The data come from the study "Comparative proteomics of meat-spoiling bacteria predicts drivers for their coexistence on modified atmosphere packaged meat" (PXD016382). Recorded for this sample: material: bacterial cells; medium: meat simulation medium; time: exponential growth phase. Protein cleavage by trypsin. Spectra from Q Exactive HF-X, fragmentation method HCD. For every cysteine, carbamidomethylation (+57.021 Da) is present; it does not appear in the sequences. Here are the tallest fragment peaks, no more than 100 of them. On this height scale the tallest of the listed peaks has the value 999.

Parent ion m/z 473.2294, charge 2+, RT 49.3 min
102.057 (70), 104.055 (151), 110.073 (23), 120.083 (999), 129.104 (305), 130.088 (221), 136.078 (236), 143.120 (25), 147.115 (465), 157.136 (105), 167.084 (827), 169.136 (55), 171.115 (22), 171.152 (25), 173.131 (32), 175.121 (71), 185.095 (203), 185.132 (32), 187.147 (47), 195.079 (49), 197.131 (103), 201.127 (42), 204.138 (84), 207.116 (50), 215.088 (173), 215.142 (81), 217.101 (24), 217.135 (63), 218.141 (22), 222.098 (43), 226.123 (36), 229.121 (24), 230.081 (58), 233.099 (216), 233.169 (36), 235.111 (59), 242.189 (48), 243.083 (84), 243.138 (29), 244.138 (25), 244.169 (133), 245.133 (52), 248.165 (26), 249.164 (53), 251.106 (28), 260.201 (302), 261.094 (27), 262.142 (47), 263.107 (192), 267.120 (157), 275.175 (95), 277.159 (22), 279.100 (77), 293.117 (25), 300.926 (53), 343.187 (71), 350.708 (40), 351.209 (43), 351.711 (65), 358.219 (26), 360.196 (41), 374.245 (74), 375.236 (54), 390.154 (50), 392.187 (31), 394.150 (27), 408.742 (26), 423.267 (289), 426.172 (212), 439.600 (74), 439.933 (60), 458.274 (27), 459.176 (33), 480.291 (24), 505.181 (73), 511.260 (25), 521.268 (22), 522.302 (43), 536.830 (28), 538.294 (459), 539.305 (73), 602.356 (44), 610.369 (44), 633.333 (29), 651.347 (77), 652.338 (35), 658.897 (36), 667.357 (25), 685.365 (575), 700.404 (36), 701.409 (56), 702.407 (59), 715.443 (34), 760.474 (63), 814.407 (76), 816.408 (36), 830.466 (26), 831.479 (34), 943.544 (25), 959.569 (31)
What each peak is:
ion	m/z
immonium F	120.083
y5+	685.365
y1+	147.115
y4+	538.294
y1-H2O+	129.104
y2+	260.201
y3+	423.267
immonium Y	136.078
y1-NH3+	130.088
a2+	233.099
internal FDY	426.172
internal FD	263.107
immonium M	104.055
b2-H2O+	243.083
internal DY	279.100
b4-H2O+	505.181
y5++	343.187
a1+	102.057
internal FD-CO	235.111
internal YL-CO	249.164
b3-H2O+	390.154
y2-H2O+	242.189
y6+	816.408
internal DYL	392.187
internal DY-CO	251.106
internal MFD	394.150
b2+	261.094
y5-H2O+	667.357
internal YL	277.159
y4-NH3+	521.268
Proposed peptides:
1) EMFDYLK	99%
Modified residues: none
Elemental formula: C44H64N8O13S
Theoretical neutral mass: 944.4314 Da
Error: +13.6 ppm
Intensity explained: 55%